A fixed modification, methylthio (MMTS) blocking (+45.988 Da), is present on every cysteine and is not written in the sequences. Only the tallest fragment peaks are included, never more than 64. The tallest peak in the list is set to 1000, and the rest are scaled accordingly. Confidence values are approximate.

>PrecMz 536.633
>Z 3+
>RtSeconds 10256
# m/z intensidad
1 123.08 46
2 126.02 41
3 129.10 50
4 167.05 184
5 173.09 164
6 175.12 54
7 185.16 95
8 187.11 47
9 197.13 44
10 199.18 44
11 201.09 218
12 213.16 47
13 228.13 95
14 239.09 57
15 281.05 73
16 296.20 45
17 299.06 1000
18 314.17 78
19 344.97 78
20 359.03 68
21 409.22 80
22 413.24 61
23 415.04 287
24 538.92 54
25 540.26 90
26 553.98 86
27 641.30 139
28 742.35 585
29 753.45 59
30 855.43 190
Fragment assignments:
175.12  y1 +R
409.22  y3 +FS
540.26  y4 +M
641.30  y5 +T
742.35  y6 +T
855.43  y7 +L
201.09  b2 +AE
314.17  b3 +I
413.24  b4 +V
753.45  b7 +LNI
173.09  a2
185.16  int(IV-CO)
213.16  int(IV)
228.13  int(LN)
Proposed peptide: AEIVLNILTTMFSR (confident)
Modified residues: none
Matched intensity: 47%
Bonds covered: 9 of 13
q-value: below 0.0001
Protein match: Phenylalanine--tRNA ligase beta subunit (FRS1, P15624)
Residues: 252-265
Taxon: Saccharomyces cerevisiae
Observed mass: 1606.877 Da
Order taken from the database: A1-E2, L5-I7, F12-S13

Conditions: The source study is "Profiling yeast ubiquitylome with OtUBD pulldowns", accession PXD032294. Material from Saccharomyces cerevisiae was analysed. Yeast grown in YPD to mid-log phase and lysed by cryogrinding with NEM. Lysate was native or urea-denatured, then pulled down with OtUBD or control resin and eluted with glycine pH 2.5. Proteins were MMTS-alkylated, trypsin-digested and analysed by LC-MS/MS on a Q Exactive. Sample details: material: whole cell lysate, affinity pulldown eluate; medium: YPD; time: mid-exponential phase. Proteolysis was carried out with trypsin. Spectrometer: Q Exactive.